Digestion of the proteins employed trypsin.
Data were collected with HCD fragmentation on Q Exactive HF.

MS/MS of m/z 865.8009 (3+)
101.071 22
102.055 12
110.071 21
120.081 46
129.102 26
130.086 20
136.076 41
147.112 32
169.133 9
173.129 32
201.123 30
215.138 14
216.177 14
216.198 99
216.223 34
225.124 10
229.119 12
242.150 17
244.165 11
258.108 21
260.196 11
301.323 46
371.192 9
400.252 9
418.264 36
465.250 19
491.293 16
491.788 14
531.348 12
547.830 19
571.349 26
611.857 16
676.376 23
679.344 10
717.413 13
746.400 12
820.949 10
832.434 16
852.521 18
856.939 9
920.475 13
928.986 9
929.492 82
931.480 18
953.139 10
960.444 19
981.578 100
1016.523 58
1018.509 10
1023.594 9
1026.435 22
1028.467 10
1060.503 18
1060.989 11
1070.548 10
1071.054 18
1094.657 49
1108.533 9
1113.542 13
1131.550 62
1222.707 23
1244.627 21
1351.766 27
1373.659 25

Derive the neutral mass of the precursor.
Applying (m/z − 1.00728) × 3 yields 2594.381 Da.

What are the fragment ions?
147.112 = y1 +K; 260.196 = y2 +I; 418.264 = y4 +GT; 531.348 = y5 +I; 717.413 = y7 +DA; 832.434 = y8 +D; 929.492 = y9 +P; 465.250 = y9^2+; 1016.523 = y10 +S; 1131.550 = y11 +D; 1244.627 = y12 +L; 1373.659 = y13 +E; 928.986 = y17^2+; 201.123 = b2 +SL; 571.349 = b5 +TIR; 852.521 = b8 +PAL; 981.578 = b9 +E; 491.293 = b9^2+; 1094.657 = b10 +L; 547.830 = b10^2+; 1222.707 = b11 +Q; 611.857 = b11^2+; 1351.766 = b12 +E; 676.376 = b12^2+; 129.102 = y1-H2O; 130.086 = y1-NH3; 400.252 = y4-H2O; 1113.542 = y11-H2O; 920.475 = y17-NH3^2+; 931.480 = b17-NH3^2+; 173.129 = a2; 215.138 = internal-LT; 229.119 = internal-LD; 242.150 = internal-LQ; 258.108 = internal-QE; 371.192 = internal-ELQ; 101.071 = immonium Q; 102.055 = immonium E

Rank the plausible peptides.
SLTIRPALELQELDSPDDAIGTIK (confident)

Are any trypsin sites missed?
Count: 0.

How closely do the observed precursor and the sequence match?
Error +0.2 ppm vs. calculated m/z 865.8007.

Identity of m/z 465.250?
The peak at m/z 465.250 is assigned to y9^2+, which represents the last 9 residues (PDDAIGTIK), charge 2+.